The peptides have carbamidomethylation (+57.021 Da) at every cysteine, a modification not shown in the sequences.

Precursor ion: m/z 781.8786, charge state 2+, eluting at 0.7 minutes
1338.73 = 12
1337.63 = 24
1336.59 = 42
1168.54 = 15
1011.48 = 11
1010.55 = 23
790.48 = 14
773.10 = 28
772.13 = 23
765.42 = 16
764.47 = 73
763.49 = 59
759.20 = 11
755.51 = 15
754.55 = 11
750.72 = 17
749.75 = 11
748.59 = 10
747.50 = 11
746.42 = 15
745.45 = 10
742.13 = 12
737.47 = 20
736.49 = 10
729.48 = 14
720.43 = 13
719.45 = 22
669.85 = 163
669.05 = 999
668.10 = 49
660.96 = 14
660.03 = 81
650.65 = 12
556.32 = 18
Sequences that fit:
* LIPAGTGYAYHQ[+0.9840]DR (85%)
Chemical formula: C70H103N19O22
Calculated mass: 1561.7525 Da
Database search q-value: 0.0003
Measured neutral mass: 1561.743 Da
Order taken from the database: P3-T6, G7-A9, Y10-R14
Fragment annotation: 660.03 -> y12-H2O 2+, 669.05 -> y12 2+, 719.45 -> y5, 720.43 -> y5 isotope, 773.10 -> precursor-H2O 2+, 1010.55 -> y8, 1011.48 -> y8 isotope, 1336.59 -> y12, 1337.63 -> y12 isotope

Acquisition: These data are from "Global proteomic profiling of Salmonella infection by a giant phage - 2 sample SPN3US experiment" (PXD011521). Digestion protease: trypsin. The data come from LTQ Orbitrap Velos. Low-resolution MS/MS; allow 0.5 m/z on fragment masses.